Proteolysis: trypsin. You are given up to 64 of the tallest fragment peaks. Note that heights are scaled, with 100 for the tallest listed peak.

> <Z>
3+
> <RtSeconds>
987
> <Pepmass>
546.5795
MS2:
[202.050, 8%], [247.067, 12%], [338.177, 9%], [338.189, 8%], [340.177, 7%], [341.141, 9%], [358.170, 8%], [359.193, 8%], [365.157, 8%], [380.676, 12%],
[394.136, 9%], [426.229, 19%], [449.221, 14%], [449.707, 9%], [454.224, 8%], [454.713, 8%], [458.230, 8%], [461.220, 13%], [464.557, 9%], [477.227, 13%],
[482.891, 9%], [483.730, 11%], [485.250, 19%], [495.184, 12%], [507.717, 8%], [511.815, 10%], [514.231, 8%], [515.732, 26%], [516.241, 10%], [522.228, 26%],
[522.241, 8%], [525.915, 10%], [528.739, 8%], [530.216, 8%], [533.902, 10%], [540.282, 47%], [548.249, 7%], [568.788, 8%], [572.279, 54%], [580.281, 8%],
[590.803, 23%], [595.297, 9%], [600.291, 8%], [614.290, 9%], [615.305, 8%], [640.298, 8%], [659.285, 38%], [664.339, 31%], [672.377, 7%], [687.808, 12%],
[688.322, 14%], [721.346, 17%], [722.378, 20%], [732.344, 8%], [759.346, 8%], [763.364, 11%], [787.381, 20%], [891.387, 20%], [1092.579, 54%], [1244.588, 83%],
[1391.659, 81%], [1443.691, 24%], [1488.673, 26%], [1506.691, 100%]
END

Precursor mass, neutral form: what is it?
1636.717 Da = 3 × (m/z − 1.00728).

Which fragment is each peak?
522.228: y4, 659.285: y5, 787.381: y6, 458.230: y7²⁺, 515.732: y8²⁺, 572.279: y9²⁺, 1244.588: y10, 1391.659: y11, 464.557: y11³⁺, 1506.691: y12, 394.136: b3, 495.184: b4, 449.221: y7-H2O²⁺, 449.707: y7-NH3²⁺, 614.290: y10-NH3²⁺, 687.808: y11-NH3²⁺, 1488.673: y12-H2O, 477.227: internal-DFTL

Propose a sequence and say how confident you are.
1. MDFTLDQKHEM(+15.99)AR: secure, 99%